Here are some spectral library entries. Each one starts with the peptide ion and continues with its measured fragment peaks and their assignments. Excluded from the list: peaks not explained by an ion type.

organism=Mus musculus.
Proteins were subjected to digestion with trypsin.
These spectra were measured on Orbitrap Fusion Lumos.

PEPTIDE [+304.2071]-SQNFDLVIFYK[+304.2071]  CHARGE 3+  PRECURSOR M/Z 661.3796
120.080   17 "imm. F"
136.075   9 "imm. Y"
305.214   43 "tag ion"
392.246   8 "b(1)"
451.319   100 "y(1)"
520.304   7 "b(2)"
614.382   19 "y(2)"
634.346   12 "b(3)"
761.451   15 "y(3)"
874.534   9 "y(4)"
896.441   44 "b(5)"
1009.525   17 "b(6)"
1108.592   8 "b(7)"
Probability correct: 99%

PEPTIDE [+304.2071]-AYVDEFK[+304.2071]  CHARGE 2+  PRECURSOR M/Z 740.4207
120.080   15 "imm. F"
136.075   33 "imm. Y"
305.214   100 "tag ion"
348.256   49 "a(1)"
376.251   97 "b(1)"
451.319   87 "y(1)"
511.319   23 "a(2)"
539.314   65 "b(2)"
598.387   28 "y(2)"
610.387   12 "a(3)"
638.383   27 "b(3)"
709.421   11 "y(3)-H2O"
727.429   23 "y(3)"
753.409   60 "b(4)"
842.456   31 "y(4)"
882.451   41 "b(5)"
941.525   13 "y(5)"
1029.513   16 "b(6)"
1104.589   14 "y(6)"
Probability correct: 99%

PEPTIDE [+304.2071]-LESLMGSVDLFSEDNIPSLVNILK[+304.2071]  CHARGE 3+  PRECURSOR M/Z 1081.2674
120.080   17 "imm. F"
167.081   12 "internal-PS-H2O"
185.092   12 "internal-PS"
217.081   10 "internal-ES"
280.166   21 "internal-IPS-H2O"
298.176   23 "internal-IPS"
305.214   19 "tag ion"
359.156   15 "internal-GSVD"
397.244   11 "internal-PSLV"
418.298   23 "b(1)"
451.320   81 "y(1)"
547.340   25 "b(2)"
564.403   82 "y(2)"
624.371   16 "internal-PSLVNI"
634.372   38 "b(3)"
677.487   23 "y(3)"
719.461   12 "a(4)"
729.445   24 "b(4)-H2O"
747.456   100 "b(4)"
791.530   51 "y(4)"
878.496   74 "b(5)"
890.598   18 "y(5)"
935.518   46 "b(6)"
1004.539   48 "b(7)-H2O"
1022.549   38 "b(7)"
1103.608   30 "b(8)-H2O"
1121.617   13 "b(8)"
1187.766   83 "y(8)"
1218.635   12 "b(9)-H2O"
1236.644   95 "b(9)"
1349.727   33 "b(10)"
1496.796   14 "b(11)"
Probability correct: 99%

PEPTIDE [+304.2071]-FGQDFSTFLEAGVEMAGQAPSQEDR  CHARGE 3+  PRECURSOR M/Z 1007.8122
120.080   78 "imm. F"
175.118   43 "y(1)"
229.117   9 "internal-VE"
243.133   10 "internal-LE"
290.145   9 "y(2)"
305.214   17 "tag ion"
452.282   18 "b(1)"
637.362   17 "b(3)"
731.331   66 "y(6)"
752.388   100 "b(4)"
802.367   33 "y(7)"
899.456   60 "b(5)"
930.424   10 "y(8)"
968.474   11 "b(6)-H2O"
986.488   18 "b(6)"
987.447   53 "y(9)"
1058.483   29 "y(10)"
1069.524   85 "b(7)-H2O"
1087.535   32 "b(7)"
1189.524   23 "y(11)"
1206.606   9 "a(8)"
1216.593   39 "b(8)-H2O"
1234.604   28 "b(8)"
1318.566   33 "y(12)"
1347.685   18 "b(9)"
1474.653   20 "y(14)"
1476.728   9 "b(10)"
Probability correct: 99%

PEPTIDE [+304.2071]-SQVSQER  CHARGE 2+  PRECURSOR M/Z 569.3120
112.087   9 "imm. R-NH3"
158.092   21 "y(1)-NH3"
175.119   100 "y(1)"
287.135   13 "y(2)-NH3"
304.161   43 "y(2)"
305.214   14 "tag ion"
392.246   11 "b(1)"
519.252   10 "y(4)"
520.305   42 "b(2)"
560.308   10 "precursor-H2O++"
591.378   10 "a(3)"
618.320   8 "y(5)"
619.373   26 "b(3)"
688.395   10 "b(4)-H2O"
706.405   17 "b(4)"
746.379   8 "y(6)"
Probability correct: 98%